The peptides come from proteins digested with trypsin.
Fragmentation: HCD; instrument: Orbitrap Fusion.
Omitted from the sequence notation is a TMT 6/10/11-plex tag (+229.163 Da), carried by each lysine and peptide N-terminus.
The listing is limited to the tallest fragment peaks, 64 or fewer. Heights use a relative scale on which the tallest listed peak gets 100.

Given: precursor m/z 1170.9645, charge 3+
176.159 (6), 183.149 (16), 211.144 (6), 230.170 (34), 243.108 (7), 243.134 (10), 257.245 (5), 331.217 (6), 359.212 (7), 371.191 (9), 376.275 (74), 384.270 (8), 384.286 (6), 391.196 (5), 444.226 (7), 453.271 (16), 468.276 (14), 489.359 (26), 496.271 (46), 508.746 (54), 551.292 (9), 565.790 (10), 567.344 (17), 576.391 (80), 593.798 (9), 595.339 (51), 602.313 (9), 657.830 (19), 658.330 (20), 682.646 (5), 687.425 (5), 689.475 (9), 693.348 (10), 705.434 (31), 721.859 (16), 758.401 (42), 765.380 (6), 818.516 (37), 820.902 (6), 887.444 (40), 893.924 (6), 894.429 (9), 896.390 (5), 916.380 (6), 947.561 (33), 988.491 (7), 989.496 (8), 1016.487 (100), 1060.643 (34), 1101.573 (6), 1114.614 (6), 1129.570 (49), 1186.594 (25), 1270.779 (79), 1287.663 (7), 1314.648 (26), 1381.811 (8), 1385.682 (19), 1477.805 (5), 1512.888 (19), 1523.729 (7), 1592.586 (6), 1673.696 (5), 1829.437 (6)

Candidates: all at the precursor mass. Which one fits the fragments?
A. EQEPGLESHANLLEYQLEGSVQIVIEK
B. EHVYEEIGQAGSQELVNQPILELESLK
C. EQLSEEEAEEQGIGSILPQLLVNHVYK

B, that is, EHVYEEIGQAGSQELVNQPILELESLK. Match counts for b and y ions: 2 for A, 27 for B and 2 for C.

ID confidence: firm, 99%
Interpreted peaks:
183.149  PI-CO internal
211.144  PI internal
230.170  cleaved tag
243.108  NQ internal
243.134  EI internal
331.217  a1
359.212  b1
371.191  QEL internal
376.275  y1
444.226  b5^2
453.271  PILE internal
468.276  a2
489.359  y2
496.271  b2
508.746  b6^2
567.344  a3
576.391  y3
593.798  b8^2
595.339  b3
657.830  b9^2
658.330  b9^2 13C
687.425  y4-H2O
693.348  b10^2
705.434  y4
721.859  b11^2
758.401  b4
765.380  b12^2
818.516  y5
887.444  b5
893.924  b14^2
894.429  b14^2 13C
947.561  y6
988.491  a6
989.496  a6 13C
1016.487  b6
1060.643  y7
1101.573  a7
1129.570  b7
1186.594  b8
1270.779  y9
1314.648  b9
1381.811  y10-NH3
1385.682  b10
1512.888  y11